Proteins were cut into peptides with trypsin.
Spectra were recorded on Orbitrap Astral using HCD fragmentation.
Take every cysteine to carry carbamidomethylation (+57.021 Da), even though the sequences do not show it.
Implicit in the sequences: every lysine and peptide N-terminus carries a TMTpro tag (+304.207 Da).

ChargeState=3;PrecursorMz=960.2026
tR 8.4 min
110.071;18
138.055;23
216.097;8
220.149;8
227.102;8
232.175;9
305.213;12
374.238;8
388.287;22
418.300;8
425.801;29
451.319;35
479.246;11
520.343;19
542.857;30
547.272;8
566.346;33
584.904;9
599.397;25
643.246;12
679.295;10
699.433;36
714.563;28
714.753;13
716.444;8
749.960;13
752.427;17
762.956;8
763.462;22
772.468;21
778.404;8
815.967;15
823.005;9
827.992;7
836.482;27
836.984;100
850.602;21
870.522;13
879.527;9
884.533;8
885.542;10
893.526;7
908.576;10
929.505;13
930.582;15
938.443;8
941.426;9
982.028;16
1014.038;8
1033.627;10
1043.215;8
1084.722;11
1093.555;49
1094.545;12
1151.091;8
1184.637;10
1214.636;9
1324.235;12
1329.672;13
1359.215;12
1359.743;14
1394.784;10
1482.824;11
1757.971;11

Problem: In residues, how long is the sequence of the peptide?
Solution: 16 residues long.

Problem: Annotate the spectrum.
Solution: y1 +K 451.319; y2 +D 566.346; y3 +W 752.427; y6 +PED 1093.555; y6²⁺ 547.272; b1 +I 418.300; b2 +K 850.602; b2²⁺ 425.801; b4 +PH 1084.722; b4²⁺ 542.857; b5²⁺ +L 599.397; b8²⁺ +MSQ 772.468; b9²⁺ +E 836.984; b10²⁺ +L 893.526; b15²⁺ 1214.636; b7-H2O²⁺ 699.433; b8-H2O²⁺ 763.462; b9-H2O²⁺ 827.992; b10-H2O²⁺ 884.533; int. SQ 216.097; int. PE 227.102; int. PHLM 479.246; imm. H 110.071; tag ion 305.213

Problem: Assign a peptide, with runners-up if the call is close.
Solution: IKPHLMSQELPEDWDK [99%]